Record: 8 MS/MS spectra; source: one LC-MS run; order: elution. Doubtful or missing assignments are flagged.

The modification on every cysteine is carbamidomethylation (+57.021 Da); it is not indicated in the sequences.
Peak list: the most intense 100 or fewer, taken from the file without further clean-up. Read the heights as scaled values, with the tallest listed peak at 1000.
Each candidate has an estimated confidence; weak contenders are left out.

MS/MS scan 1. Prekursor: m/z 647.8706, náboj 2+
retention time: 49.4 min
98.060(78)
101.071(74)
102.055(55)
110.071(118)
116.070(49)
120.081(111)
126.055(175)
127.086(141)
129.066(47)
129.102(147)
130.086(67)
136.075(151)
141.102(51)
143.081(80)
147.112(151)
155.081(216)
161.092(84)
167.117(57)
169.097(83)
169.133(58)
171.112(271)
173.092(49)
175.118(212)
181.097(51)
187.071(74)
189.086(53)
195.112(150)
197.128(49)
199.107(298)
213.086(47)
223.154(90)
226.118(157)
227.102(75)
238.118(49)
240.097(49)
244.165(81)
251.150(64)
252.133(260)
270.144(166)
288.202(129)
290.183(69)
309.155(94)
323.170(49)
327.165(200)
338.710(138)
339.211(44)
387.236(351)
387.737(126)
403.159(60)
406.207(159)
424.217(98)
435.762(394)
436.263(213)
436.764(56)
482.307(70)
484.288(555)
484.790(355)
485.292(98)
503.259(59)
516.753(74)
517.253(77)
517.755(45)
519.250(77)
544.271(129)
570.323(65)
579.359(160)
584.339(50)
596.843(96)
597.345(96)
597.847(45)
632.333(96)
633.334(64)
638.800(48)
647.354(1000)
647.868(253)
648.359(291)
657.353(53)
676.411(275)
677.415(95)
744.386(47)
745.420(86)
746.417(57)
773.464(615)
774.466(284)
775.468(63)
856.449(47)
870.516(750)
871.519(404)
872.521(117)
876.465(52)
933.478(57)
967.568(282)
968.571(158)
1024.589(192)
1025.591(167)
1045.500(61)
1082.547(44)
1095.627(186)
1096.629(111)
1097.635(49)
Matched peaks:
| m/z | ion |
|---|---|
| 175.118 | y1 |
| 288.202 | y2 |
| 482.307 | y4 |
| 579.359 | y5 |
| 676.411 | y6 |
| 338.710 | y6^2 |
| 773.464 | y7 |
| 387.236 | y7^2 |
| 870.516 | y8 |
| 435.762 | y8^2 |
| 967.568 | y9 |
| 484.288 | y9^2 |
| 1024.589 | y10 |
| 1095.627 | y11 |
| 596.843 | y12^2 |
| 199.107 | b2 |
| 270.144 | b3 |
| 327.165 | b4 |
| 424.217 | b5 |
| 181.097 | b2-H2O |
| 252.133 | b3-H2O |
| 309.155 | b4-H2O |
| 406.207 | b5-H2O |
| 503.259 | b6-H2O |
| 171.112 | a2 |
| 101.071 | AG-CO internal |
| 127.086 | GP-CO internal |
| 129.066 | AG internal |
| 141.102 | PA-CO internal |
| 155.081 | GP internal |
| 167.117 | PP-CO internal |
| 169.097 | PA internal |
| 195.112 | PP internal |
| 226.118 | PAG internal |
| 323.170 | PAGP internal |
| 339.211 | y6^2 M+1 |
| 387.737 | y7^2 M+1 |
| 436.263 | y8^2 M+1 |
| 436.764 | y8^2 M+2 |
| 484.790 | y9^2 M+1 |
| 485.292 | y9^2 M+2 |
| 597.345 | y12^2 M+1 |
| 597.847 | y12^2 M+2 |
| 677.415 | y6 M+1 |
| 774.466 | y7 M+1 |
| 775.468 | y7 M+2 |
| 871.519 | y8 M+1 |
| 872.521 | y8 M+2 |
| 968.571 | y9 M+1 |
| 1025.591 | y10 M+1 |
| 1096.629 | y11 M+1 |
| 1097.635 | y11 M+2 |
Likeliest peptide: TPAGPPPPPPPIR selected as M+1, 0.99

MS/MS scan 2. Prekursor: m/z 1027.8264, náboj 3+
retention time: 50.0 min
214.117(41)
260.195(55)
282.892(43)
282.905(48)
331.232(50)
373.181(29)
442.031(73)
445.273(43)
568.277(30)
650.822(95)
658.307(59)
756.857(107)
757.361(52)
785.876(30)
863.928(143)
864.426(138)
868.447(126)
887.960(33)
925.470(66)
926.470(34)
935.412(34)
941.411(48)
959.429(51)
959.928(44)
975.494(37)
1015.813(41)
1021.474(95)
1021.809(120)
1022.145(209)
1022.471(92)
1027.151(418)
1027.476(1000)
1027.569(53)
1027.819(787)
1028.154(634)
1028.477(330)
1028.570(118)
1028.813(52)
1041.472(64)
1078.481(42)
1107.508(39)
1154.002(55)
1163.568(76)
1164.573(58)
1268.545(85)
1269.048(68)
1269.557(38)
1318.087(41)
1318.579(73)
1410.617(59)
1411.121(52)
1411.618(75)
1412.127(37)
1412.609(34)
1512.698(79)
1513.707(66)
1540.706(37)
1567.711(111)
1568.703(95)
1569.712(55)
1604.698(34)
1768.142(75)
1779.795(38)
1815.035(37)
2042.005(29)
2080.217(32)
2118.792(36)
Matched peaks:
| m/z | ion |
|---|---|
| 260.195 | y2 |
| 331.232 | y3 |
| 445.273 | y4 |
| 975.494 | y9 |
| 1163.568 | y11 |
| 650.822 | y12^2 |
| 1512.698 | y14 |
| 756.857 | y14^2 |
| 373.181 | b3 |
| 658.307 | b6 |
| 868.447 | b8 |
| 925.470 | b9 |
| 1567.711 | b15 |
| 1779.795 | b17 |
| 1268.545 | b24^2 |
| 1318.087 | b25^2 |
| 1410.617 | b27^2 |
| 1021.474 | parent-NH3^3 |
| 1027.151 | parent^3 |
| 214.117 | VN internal |
| 757.361 | y14^2 M+1 |
| 926.470 | b9 M+1 |
| 1021.809 | parent-NH3^3 M+1 |
| 1022.145 | parent-NH3^3 M+2 |
| 1022.471 | parent-NH3^3 M+3 |
| 1164.573 | y11 M+1 |
| 1269.048 | b24^2 M+1 |
| 1269.557 | b24^2 M+2 |
| 1318.579 | b25^2 M+1 |
| 1411.121 | b27^2 M+1 |
| 1411.618 | b27^2 M+2 |
| 1412.127 | b27^2 M+3 |
| 1513.707 | y14 M+1 |
| 1568.703 | b15 M+1 |
| 1569.712 | b15 M+2 |
Likeliest peptide: SREPTSPIGPNSESQPDHSTSNTEVNAIK selected as M+2, 0.85; another sequence or form, 0.15

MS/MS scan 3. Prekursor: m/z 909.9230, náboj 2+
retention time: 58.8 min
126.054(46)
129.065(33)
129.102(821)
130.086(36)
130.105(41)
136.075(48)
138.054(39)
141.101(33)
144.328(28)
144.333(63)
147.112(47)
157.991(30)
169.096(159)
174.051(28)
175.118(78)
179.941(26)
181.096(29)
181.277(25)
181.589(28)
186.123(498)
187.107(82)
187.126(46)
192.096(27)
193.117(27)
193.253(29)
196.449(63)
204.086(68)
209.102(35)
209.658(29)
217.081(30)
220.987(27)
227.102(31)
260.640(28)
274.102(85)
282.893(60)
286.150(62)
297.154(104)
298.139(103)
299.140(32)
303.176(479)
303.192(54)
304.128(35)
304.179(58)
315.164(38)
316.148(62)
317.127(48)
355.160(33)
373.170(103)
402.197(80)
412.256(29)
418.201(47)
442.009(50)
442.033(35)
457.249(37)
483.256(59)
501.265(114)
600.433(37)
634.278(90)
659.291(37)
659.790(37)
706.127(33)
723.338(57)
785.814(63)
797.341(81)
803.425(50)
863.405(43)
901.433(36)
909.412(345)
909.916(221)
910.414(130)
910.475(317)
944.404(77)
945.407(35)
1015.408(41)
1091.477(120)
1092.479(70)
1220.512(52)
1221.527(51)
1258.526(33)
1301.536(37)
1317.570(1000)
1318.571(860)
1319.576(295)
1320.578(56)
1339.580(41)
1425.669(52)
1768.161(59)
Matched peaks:
| m/z | ion |
|---|---|
| 175.118 | y1 |
| 303.176 | y2 |
| 418.201 | y3 |
| 634.278 | y5 |
| 797.341 | y6 |
| 944.404 | y7 |
| 1091.477 | y8 |
| 1220.512 | y9 |
| 1317.570 | y10 |
| 659.291 | y10^2 |
| 723.338 | y11^2 |
| 187.107 | b2 |
| 316.148 | b3 |
| 373.170 | b4 |
| 501.265 | b5 |
| 286.150 | y2-NH3 |
| 169.096 | b2-H2O |
| 298.139 | b3-H2O |
| 355.160 | b4-H2O |
| 483.256 | b5-H2O |
| 909.412 | parent^2 |
| 186.123 | GK internal |
| 217.081 | SE internal |
| 227.102 | PE internal |
| 274.102 | SEG internal |
| 297.154 | EGK-H2O internal |
| 315.164 | EGK internal |
| 402.197 | SEGK internal |
| 136.075 | imm(Y) |
| 187.126 | GK internal M+1 |
| 299.140 | b3-H2O M+1 |
| 304.179 | y2 M+1 |
| 659.790 | y10^2 M+1 |
| 909.916 | parent^2 M+1 |
| 910.414 | parent^2 M+2 |
| 945.407 | y7 M+1 |
| 1092.479 | y8 M+1 |
| 1318.571 | y10 M+1 |
| 1319.576 | y10 M+2 |
| 1320.578 | y10 M+3 |
Likeliest peptide: VSEGKPEFFYSEDQR selected as M+1, 0.99

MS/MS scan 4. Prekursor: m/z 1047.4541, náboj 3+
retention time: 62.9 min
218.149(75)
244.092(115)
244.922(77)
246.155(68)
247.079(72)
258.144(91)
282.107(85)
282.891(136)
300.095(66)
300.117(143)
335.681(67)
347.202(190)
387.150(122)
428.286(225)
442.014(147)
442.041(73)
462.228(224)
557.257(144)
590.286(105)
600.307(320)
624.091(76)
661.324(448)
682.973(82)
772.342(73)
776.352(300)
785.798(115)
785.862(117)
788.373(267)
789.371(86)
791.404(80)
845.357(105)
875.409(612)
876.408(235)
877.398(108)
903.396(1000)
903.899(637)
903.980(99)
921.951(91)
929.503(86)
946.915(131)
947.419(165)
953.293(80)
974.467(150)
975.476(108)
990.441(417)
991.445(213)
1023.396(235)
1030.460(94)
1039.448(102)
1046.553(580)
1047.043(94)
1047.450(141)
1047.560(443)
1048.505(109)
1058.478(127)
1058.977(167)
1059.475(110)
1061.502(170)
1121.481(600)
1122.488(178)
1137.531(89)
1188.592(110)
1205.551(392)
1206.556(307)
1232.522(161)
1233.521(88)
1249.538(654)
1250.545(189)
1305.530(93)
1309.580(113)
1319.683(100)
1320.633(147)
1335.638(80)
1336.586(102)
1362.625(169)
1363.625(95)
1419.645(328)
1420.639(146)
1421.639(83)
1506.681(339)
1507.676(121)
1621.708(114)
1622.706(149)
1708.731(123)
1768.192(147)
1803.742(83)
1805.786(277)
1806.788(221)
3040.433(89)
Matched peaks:
| m/z | ion |
|---|---|
| 600.307 | y6 |
| 788.373 | y8 |
| 875.409 | y9 |
| 974.467 | y10 |
| 1061.502 | y11 |
| 1205.551 | y13 |
| 1336.586 | y14 |
| 1309.580 | y26^2 |
| 1023.396 | b8 |
| 1803.742 | b16 |
| 789.371 | y8 M+1 |
| 876.408 | y9 M+1 |
| 975.476 | y10 M+1 |
| 1206.556 | y13 M+1 |
Likeliest peptide: YDDQSEERPPSNAAN[Deamidated]QMGSSVSGMPAAEGR selected as M+1, 0.35; YDDQSEERPPSN[Deamidated]AANQMGSSVSGMPAAEGR selected as M+1, 0.35; YDDQSEERPPSNAANQMGSSVSGMPAAEGR selected as M+2, 0.15; YDDQSEERPPSNAANQ[Deamidated]MGSSVSGMPAAEGR selected as M+1, 0.05
The 1 Da shift has two readings: isotope or deamidation.

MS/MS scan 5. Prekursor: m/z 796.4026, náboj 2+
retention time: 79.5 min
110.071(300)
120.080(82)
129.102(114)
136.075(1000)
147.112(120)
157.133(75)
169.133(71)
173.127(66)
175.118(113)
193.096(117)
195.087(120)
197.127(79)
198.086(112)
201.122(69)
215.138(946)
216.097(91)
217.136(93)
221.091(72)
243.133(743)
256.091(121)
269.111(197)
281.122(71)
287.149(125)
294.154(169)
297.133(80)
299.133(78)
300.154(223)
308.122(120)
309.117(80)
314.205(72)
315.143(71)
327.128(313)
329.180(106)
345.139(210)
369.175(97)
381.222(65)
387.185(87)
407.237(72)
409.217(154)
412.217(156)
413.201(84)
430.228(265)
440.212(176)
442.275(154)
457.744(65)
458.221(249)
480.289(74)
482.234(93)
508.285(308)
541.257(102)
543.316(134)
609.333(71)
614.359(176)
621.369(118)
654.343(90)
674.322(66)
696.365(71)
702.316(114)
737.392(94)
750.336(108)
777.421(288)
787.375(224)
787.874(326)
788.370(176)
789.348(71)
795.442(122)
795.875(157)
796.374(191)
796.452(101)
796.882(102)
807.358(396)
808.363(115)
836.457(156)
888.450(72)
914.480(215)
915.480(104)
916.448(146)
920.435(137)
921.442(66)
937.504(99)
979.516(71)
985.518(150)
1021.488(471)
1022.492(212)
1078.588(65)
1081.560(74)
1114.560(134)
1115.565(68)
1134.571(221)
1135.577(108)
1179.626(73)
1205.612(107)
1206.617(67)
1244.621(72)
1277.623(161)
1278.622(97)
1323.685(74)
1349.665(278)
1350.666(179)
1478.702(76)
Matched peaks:
| m/z | ion |
|---|---|
| 269.111 | y2 |
| 750.336 | y7 |
| 807.358 | y8 |
| 920.435 | y9 |
| 1021.488 | y10 |
| 1134.571 | y11 |
| 1205.612 | y12 |
| 1349.665 | y14 |
| 1478.702 | y15 |
| 243.133 | b2 |
| 300.154 | b3 |
| 387.185 | b4 |
| 458.221 | b5 |
| 979.516 | b10 |
| 1078.588 | b11 |
| 1179.626 | b12 |
| 1323.685 | b14 |
| 308.122 | y3-H2O |
| 789.348 | y8-H2O |
| 369.175 | b4-H2O |
| 440.212 | b5-H2O |
| 654.343 | b7-H2O |
| 215.138 | a2 |
| 430.228 | a5 |
| 173.127 | VT-CO internal |
| 193.096 | GY-CO internal |
| 195.087 | GH internal |
| 198.086 | GSA-H2O internal |
| 201.122 | VT internal |
| 216.097 | GSA internal |
| 221.091 | GY internal |
| 294.154 | GHV internal |
| 329.180 | GSAI internal |
| 345.139 | EGSA internal |
| 407.237 | IGHV internal |
| 409.217 | TIGH internal |
| 110.071 | imm(H) |
| 136.075 | imm(Y) |
| 808.363 | y8 M+1 |
| 921.442 | y9 M+1 |
| 1022.492 | y10 M+1 |
| 1135.577 | y11 M+1 |
| 1206.617 | y12 M+1 |
| 1350.666 | y14 M+1 |
Likeliest peptide: IEGSAITIGHVTSGYS, 0.99

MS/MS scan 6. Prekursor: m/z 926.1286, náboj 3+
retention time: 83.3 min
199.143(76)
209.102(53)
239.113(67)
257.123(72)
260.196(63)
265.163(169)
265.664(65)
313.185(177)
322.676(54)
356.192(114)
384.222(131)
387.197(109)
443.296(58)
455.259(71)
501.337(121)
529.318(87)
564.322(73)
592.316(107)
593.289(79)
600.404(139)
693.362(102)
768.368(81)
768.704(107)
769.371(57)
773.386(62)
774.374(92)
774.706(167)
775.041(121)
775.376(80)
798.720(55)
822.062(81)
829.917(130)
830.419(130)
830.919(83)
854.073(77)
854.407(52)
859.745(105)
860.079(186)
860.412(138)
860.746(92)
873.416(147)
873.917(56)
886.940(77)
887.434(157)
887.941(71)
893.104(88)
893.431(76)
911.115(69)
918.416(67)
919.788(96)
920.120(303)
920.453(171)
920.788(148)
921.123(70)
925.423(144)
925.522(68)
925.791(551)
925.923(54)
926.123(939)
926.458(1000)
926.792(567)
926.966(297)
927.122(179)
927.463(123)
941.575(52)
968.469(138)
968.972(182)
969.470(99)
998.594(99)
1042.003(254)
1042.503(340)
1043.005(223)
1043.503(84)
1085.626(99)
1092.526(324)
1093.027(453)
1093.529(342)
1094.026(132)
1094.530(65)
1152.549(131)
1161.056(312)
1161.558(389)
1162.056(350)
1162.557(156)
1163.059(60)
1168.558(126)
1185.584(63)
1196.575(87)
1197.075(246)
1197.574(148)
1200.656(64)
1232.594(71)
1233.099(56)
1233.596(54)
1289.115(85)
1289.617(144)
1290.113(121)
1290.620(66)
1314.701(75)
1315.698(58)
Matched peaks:
| m/z | ion |
|---|---|
| 529.318 | y4 |
| 265.163 | y4^2 |
| 322.676 | y5^2 |
| 773.386 | y6 |
| 387.197 | y6^2 |
| 1185.584 | y10 |
| 593.289 | y10^2 |
| 829.917 | y15^2 |
| 886.940 | y16^2 |
| 968.469 | y17^2 |
| 1042.003 | y18^2 |
| 1092.526 | y19^2 |
| 1161.056 | y20^2 |
| 1196.575 | y21^2 |
| 1289.115 | y23^2 |
| 859.745 | y23^3 |
| 199.143 | b2 |
| 313.185 | b3 |
| 384.222 | b4 |
| 455.259 | b5 |
| 592.316 | b6 |
| 693.362 | b7 |
| 356.192 | y3-NH3 |
| 1168.558 | y10-NH3 |
| 1152.549 | y20-NH3^2 |
| 564.322 | a6 |
| 919.788 | parent-H2O^3 |
| 920.120 | parent-NH3^3 |
| 925.791 | parent^3 |
| 209.102 | AH internal |
| 239.113 | HT internal |
| 257.123 | NAA internal |
| 265.664 | y4^2 M+1 |
| 830.419 | y15^2 M+1 |
| 830.919 | y15^2 M+2 |
| 860.079 | y23^3 M+1 |
| 860.412 | y23^3 M+2 |
| 860.746 | y23^3 M+3 |
| 887.434 | y16^2 M+1 |
| 887.941 | y16^2 M+2 |
| 920.453 | parent-NH3^3 M+1 |
| 920.788 | parent-NH3^3 M+2 |
| 921.123 | parent-NH3^3 M+3 |
| 926.123 | parent^3 M+1 |
| 926.458 | parent^3 M+2 |
| 926.792 | parent^3 M+3 |
| 968.972 | y17^2 M+1 |
| 969.470 | y17^2 M+2 |
| 1042.503 | y18^2 M+1 |
| 1043.005 | y18^2 M+2 |
| 1043.503 | y18^2 M+3 |
| 1093.027 | y19^2 M+1 |
| 1093.529 | y19^2 M+2 |
| 1094.026 | y19^2 M+3 |
| 1161.558 | y20^2 M+1 |
| 1162.056 | y20^2 M+2 |
| 1162.557 | y20^2 M+3 |
| 1197.075 | y21^2 M+1 |
| 1197.574 | y21^2 M+2 |
| 1289.617 | y23^2 M+1 |
| 1290.113 | y23^2 M+2 |
| 1290.620 | y23^2 M+3 |
Likeliest peptide: VVNAAHTFYNGTTTLPISDEDRTPR selected as M+1, 0.99

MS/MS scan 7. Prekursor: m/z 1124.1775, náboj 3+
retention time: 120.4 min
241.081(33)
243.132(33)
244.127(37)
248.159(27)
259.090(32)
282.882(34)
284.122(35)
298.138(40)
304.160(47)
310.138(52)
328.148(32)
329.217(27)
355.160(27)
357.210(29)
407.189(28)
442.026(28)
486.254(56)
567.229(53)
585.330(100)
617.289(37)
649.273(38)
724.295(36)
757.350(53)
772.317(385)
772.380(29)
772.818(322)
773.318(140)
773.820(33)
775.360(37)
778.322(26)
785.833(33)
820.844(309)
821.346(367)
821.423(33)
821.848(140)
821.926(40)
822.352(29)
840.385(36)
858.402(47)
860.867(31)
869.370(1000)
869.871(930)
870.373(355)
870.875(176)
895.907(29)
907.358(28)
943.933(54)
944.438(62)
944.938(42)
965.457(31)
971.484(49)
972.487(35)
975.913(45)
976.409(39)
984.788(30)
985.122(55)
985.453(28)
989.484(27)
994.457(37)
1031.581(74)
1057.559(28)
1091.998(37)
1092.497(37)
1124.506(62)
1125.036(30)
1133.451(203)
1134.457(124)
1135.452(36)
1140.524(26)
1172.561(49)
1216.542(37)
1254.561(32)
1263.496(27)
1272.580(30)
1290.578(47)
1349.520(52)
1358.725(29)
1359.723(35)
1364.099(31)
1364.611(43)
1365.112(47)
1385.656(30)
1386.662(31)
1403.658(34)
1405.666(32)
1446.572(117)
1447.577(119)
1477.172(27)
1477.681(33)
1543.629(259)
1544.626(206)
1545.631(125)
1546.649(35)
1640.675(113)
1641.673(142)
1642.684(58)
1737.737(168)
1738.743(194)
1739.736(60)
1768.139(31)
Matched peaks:
| m/z | ion |
|---|---|
| 304.160 | y2 |
| 649.273 | y5 |
| 778.322 | y6 |
| 907.358 | y7 |
| 1133.451 | y9 |
| 567.229 | y9^2 |
| 1349.520 | y11 |
| 1446.572 | y12 |
| 1543.629 | y13 |
| 772.317 | y13^2 |
| 1640.675 | y14 |
| 820.844 | y14^2 |
| 1737.737 | y15 |
| 869.370 | y15^2 |
| 244.127 | b3 |
| 357.210 | b4 |
| 486.254 | b5 |
| 617.289 | b6 |
| 775.360 | b8 |
| 989.484 | b10 |
| 1290.578 | b13 |
| 1403.658 | b14 |
| 860.867 | y15-NH3^2 |
| 757.350 | b8-H2O |
| 858.402 | b9-H2O |
| 971.484 | b10-H2O |
| 1272.580 | b13-H2O |
| 1385.656 | b14-H2O |
| 329.217 | a4 |
| 241.081 | EE-H2O internal |
| 243.132 | LE internal |
| 259.090 | EE internal |
| 310.138 | DPP internal |
| 407.189 | DPPP internal |
| 772.818 | y13^2 M+1 |
| 773.318 | y13^2 M+2 |
| 773.820 | y13^2 M+3 |
| 821.346 | y14^2 M+1 |
| 821.848 | y14^2 M+2 |
| 822.352 | y14^2 M+3 |
| 869.871 | y15^2 M+1 |
| 870.373 | y15^2 M+2 |
| 870.875 | y15^2 M+3 |
| 972.487 | b10-H2O M+1 |
| 1134.457 | y9 M+1 |
| 1135.452 | y9 M+2 |
| 1386.662 | b14-H2O M+1 |
| 1447.577 | y12 M+1 |
| 1544.626 | y13 M+1 |
| 1545.631 | y13 M+2 |
| 1641.673 | y14 M+1 |
| 1642.684 | y14 M+2 |
| 1738.743 | y15 M+1 |
| 1739.736 | y15 M+2 |
Likeliest peptide: ATALEMGTTIDADLP[Oxidation]DPPPPSEPEEESEEER selected as M+2, 0.90

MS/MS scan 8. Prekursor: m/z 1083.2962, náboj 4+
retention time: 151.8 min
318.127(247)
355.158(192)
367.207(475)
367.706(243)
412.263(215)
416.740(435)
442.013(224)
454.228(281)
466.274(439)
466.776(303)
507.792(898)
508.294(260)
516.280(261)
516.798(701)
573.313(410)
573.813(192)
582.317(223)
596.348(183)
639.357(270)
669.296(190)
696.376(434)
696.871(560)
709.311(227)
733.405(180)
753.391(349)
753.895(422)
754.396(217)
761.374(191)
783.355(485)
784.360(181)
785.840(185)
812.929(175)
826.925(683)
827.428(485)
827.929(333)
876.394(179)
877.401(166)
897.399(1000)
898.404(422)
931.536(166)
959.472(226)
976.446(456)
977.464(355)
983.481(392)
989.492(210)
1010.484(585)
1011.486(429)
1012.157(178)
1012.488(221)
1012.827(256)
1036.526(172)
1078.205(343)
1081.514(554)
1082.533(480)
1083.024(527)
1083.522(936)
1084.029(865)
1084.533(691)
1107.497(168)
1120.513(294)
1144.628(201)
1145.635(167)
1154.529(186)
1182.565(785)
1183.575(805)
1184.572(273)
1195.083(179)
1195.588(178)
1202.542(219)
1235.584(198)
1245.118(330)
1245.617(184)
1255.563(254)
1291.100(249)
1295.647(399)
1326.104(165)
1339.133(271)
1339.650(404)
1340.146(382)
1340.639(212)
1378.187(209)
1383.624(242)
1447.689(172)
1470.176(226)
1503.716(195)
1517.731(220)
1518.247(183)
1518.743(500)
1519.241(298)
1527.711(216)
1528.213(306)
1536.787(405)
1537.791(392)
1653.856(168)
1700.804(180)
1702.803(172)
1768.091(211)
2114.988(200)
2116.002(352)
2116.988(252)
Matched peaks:
| m/z | ion |
|---|---|
| 783.355 | y7 |
| 897.399 | y8 |
| 1010.484 | y9 |
| 1081.514 | y10 |
| 1182.565 | y11 |
| 1295.647 | y12 |
| 2114.988 | y20 |
| 1339.133 | y25^2 |
| 412.263 | b4 |
| 596.348 | b6 |
| 733.405 | b7 |
| 367.207 | b7^2 |
| 416.740 | b8^2 |
| 931.536 | b9 |
| 466.274 | b9^2 |
| 516.798 | b10^2 |
| 582.317 | b11^2 |
| 696.376 | b13^2 |
| 753.391 | b14^2 |
| 826.925 | b15^2 |
| 1517.731 | b28^2 |
| 1012.157 | b28^3 |
| 507.792 | b10-H2O^2 |
| 573.313 | b11-H2O^2 |
| 367.706 | b7^2 M+1 |
| 466.776 | b9^2 M+1 |
| 508.294 | b10-H2O^2 M+1 |
| 573.813 | b11-H2O^2 M+1 |
| 696.871 | b13^2 M+1 |
| 753.895 | b14^2 M+1 |
| 754.396 | b14^2 M+2 |
| 784.360 | y7 M+1 |
| 827.428 | b15^2 M+1 |
| 827.929 | b15^2 M+2 |
| 898.404 | y8 M+1 |
| 1011.486 | y9 M+1 |
| 1012.488 | b28^3 M+1 |
| 1012.827 | b28^3 M+2 |
| 1183.575 | y11 M+1 |
| 1184.572 | y11 M+2 |
| 2116.002 | y20 M+1 |
Likeliest peptide: RAALPSHVVTMLDNFPTNLHPMSQFSAAITALNSESSFAR selected as M+1, 0.65; RAALPSHVVTMLDNFPTN[Deamidated]LHPMSQFSAAITALNSESSFAR, 0.25; another sequence or form, 0.10
The 1 Da shift has two readings: isotope or deamidation.

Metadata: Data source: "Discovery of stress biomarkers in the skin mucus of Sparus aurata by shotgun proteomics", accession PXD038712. The sample was obtained from Sparus aurata. Conditions of this sample: material: skin mucus; treatment: hypoxia. Proteolytic enzyme: trypsin. Spectrometer: Q Exactive.